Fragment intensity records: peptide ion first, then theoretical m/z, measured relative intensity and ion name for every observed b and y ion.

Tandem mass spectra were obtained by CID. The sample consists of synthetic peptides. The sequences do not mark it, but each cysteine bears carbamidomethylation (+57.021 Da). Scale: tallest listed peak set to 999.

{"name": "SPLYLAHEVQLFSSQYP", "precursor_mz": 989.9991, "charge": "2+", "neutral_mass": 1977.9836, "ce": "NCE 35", "mz": [581.2566, 626.3402, 699.8745, 728.3250, 841.4091, 850.9358, 932.4674, 969.4677, 1010.5306, 1138.5891, 1251.6732, 1398.7416, 1485.7737, 1700.8643], "intensity": [40, 20, 40, 40, 60, 120, 999, 20, 40, 50, 130, 170, 20, 20], "ann": ["y5", "b11^2", "b12^2", "y6", "y7", "b15^2", "b16^2", "y8", "b9", "b10", "b11", "b12", "b13", "b15"]}

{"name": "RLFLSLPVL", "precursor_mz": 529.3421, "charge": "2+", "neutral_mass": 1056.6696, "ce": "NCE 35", "mz": [270.1924, 328.2231, 365.7342, 414.2605, 417.2609, 441.3072, 463.7947, 617.3770, 641.4232, 730.4610, 926.5822], "intensity": [10, 779, 20, 460, 20, 100, 629, 90, 10, 999, 230], "ann": ["b2", "y3", "b6^2", "b7^2", "b3", "y4", "b8^2", "b5", "y6", "b6", "b8"]}

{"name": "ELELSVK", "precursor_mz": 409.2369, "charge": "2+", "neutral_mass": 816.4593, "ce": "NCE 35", "mz": [147.1128, 243.1339, 246.1812, 288.1736, 333.2133, 446.2973, 575.3399, 688.4240], "intensity": [80, 80, 210, 30, 999, 260, 320, 20], "ann": ["y1", "b2", "y2", "y5^2", "y3", "y4", "y5", "y6"]}

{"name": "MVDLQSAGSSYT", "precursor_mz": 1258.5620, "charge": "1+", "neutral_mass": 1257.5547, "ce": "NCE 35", "mz": [459.2272, 585.2515, 587.2858, 672.2835, 674.3178, 745.3549, 800.3421, 802.3763, 889.4084, 913.4261, 976.4404, 1028.4531, 1139.5038], "intensity": [24, 59, 94, 235, 129, 259, 129, 165, 376, 82, 411, 94, 999], "ann": ["b4", "y6", "b5", "y7", "b6", "b7", "y8", "b8", "b9", "y9", "b10", "y10", "b11"]}

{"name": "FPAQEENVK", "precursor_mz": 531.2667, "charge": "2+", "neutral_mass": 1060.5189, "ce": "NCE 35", "mz": [245.1284, 246.1812, 316.1656, 360.2242, 373.6876, 409.2061, 444.2242, 457.7325, 489.2667, 573.2667, 618.3093, 702.3093, 746.3679, 816.3522, 817.4050, 914.4578, 915.4207], "intensity": [100, 20, 50, 70, 10, 50, 50, 999, 60, 20, 150, 40, 140, 20, 400, 50, 60], "ann": ["b2", "y2", "b3", "y3", "y6^2", "y7^2", "b4", "y8^2", "y4", "b5", "y5", "b6", "y6", "b7", "y7", "y8", "b8"]}

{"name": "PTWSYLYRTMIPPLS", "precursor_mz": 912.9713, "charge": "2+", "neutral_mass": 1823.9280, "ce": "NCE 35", "mz": [316.1867, 413.2395, 526.3235, 748.3665, 755.3816, 803.9080, 860.4500, 1067.5309, 1077.5762, 1190.6602, 1299.6190, 1412.7031], "intensity": [30, 719, 20, 20, 60, 30, 250, 30, 30, 20, 30, 999], "ann": ["y3", "y4", "y5", "b6", "b12^2", "b13^2", "b14^2", "b8", "y9", "y10", "b10", "b11"]}

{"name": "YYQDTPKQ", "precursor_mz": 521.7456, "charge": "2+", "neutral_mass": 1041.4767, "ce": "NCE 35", "mz": [275.1714, 327.1339, 358.6823, 372.2242, 440.2140, 448.7111, 455.1925, 473.2718, 570.2195, 588.2988, 671.2672, 716.3574, 768.3199, 879.4207, 896.4149], "intensity": [50, 410, 110, 460, 60, 10, 290, 210, 200, 460, 310, 999, 10, 70, 160], "ann": ["y2", "b2", "y6^2", "y3", "y7^2", "b7^2", "b3", "y4", "b4", "y5", "b5", "y6", "b6", "y7", "b7"]}

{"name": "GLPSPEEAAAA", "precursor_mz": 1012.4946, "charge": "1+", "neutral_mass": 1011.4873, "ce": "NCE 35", "mz": [581.2930, 658.3043, 710.3356, 745.3363, 781.3727, 842.3890, 852.4098, 923.4469, 955.4731], "intensity": [20, 250, 110, 30, 200, 989, 500, 999, 20], "ann": ["b6", "y7", "b7", "y8", "b8", "y9", "b9", "b10", "y10"]}

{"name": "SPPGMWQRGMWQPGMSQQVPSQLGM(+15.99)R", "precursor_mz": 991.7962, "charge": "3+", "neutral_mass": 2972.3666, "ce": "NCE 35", "mz": [379.1758, 402.7053, 470.2068, 492.2599, 620.3185, 656.2861, 657.7972, 707.3505, 721.8265, 766.3714, 770.3528, 784.3447, 798.8636, 804.4033, 830.4007, 864.3838, 903.4717, 907.8998, 923.4404, 940.4458, 971.9291, 1017.4713, 1031.5303, 1035.9584, 1085.4926, 1095.5219, 1128.5077, 1134.0190, 1159.5889, 1177.5350, 1241.5643, 1246.6208, 1252.5908, 1298.1063, 1314.5870, 1318.1111, 1326.6171, 1346.6218, 1377.6614, 1395.1482, 1400.1348, 1434.6827, 1442.6456, 1443.6746, 1531.7356, 1596.7198, 1727.7604], "intensity": [30, 20, 10, 30, 20, 10, 30, 40, 210, 809, 30, 20, 30, 909, 110, 100, 150, 60, 70, 40, 100, 10, 80, 190, 999, 40, 60, 20, 70, 20, 40, 90, 80, 30, 150, 20, 10, 40, 20, 270, 50, 20, 420, 310, 150, 10, 20], "ann": ["y3", "y7^2", "b5", "y4", "y5", "b6", "b11^2", "y6", "b12^2", "y14^2", "b13^2", "b7", "b14^2", "y7", "y15^2", "b15^2", "y8", "b16^2", "y16^2", "b8", "b17^2", "y18^2", "y9", "b18^2", "b19^2", "y19^2", "b10", "b20^2", "y10", "b21^2", "b22^2", "y11", "y21^2", "b23^2", "b11", "y22^2", "b24^2", "y23^2", "y12", "y24^2", "b25^2", "y13", "b12", "y25^2", "y14", "b14", "b15"]}

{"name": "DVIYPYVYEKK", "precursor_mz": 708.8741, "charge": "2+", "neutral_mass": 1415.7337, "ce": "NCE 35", "mz": [215.1026, 275.2078, 328.1867, 404.2504, 463.7527, 491.2500, 545.2844, 567.3137, 601.8264, 651.3607, 666.3821, 829.4454, 850.4345, 926.4982, 1089.5615, 1142.5404, 1202.6456], "intensity": [100, 30, 280, 20, 120, 80, 280, 40, 370, 90, 20, 40, 20, 999, 490, 40, 100], "ann": ["b2", "y2", "b3", "y3", "y7^2", "b4", "y8^2", "y4", "y9^2", "y10^2", "y5", "y6", "b7", "y7", "y8", "b9", "y9"]}

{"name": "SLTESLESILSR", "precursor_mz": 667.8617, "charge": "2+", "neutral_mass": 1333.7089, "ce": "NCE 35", "mz": [201.1234, 262.1510, 302.1711, 375.2350, 431.2137, 488.3191, 518.2457, 567.8037, 575.3511, 631.3297, 704.3937, 760.3723, 817.4778, 847.4044, 904.5098, 960.4884, 1033.5524, 1073.5725, 1134.6001, 1160.6045], "intensity": [41, 489, 82, 734, 82, 347, 102, 754, 816, 245, 999, 326, 326, 163, 571, 184, 285, 469, 387, 102], "ann": ["b2", "y2", "b3", "y3", "b4", "y4", "b5", "y10^2", "y5", "b6", "y6", "b7", "y7", "b8", "y8", "b9", "y9", "b10", "y10", "b11"]}

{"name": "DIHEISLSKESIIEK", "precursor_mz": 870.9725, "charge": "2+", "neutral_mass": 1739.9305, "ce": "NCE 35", "mz": [276.1554, 366.1772, 389.2395, 467.2662, 495.2198, 589.3555, 608.3038, 623.8663, 676.8564, 695.3359, 718.3981, 733.3985, 756.9171, 797.9198, 808.4199, 813.4590, 846.4931, 895.4520, 933.5251, 1023.5469, 1046.6093, 1133.6412, 1152.5895, 1239.6216, 1246.7253, 1352.7056, 1375.7679, 1465.7897, 1594.8323], "intensity": [53, 315, 263, 210, 999, 210, 526, 631, 53, 210, 368, 158, 946, 210, 158, 736, 263, 158, 526, 158, 263, 894, 158, 53, 579, 158, 315, 263, 105], "ann": ["y2", "b3", "y3", "y8^2", "b4", "y5", "b5", "y11^2", "b12^2", "b6", "y6", "b13^2", "y13^2", "b14^2", "b7", "y14^2", "y7", "b8", "y8", "b9", "y9", "y10", "b10", "b11", "y11", "b12", "y12", "b13", "b14"]}

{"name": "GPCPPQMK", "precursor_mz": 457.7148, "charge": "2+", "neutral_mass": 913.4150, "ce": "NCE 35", "mz": [155.0815, 278.1533, 315.1122, 380.6777, 412.1649, 429.2040, 503.2646, 600.3174, 637.2762, 760.3480, 768.3168], "intensity": [30, 20, 450, 240, 20, 40, 40, 999, 30, 180, 40], "ann": ["b2", "y2", "b3", "y6^2", "b4", "y7^2", "y4", "y5", "b6", "y6", "b7"]}

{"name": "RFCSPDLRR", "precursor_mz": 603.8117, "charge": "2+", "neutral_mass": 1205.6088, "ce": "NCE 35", "mz": [175.1190, 444.3041, 516.7558, 525.7611, 551.2395, 559.3311, 763.3192, 1032.5044], "intensity": [235, 470, 470, 999, 118, 118, 999, 823], "ann": ["y1", "y3", "b8^2", "y8^2", "b4", "y4", "b6", "b8"]}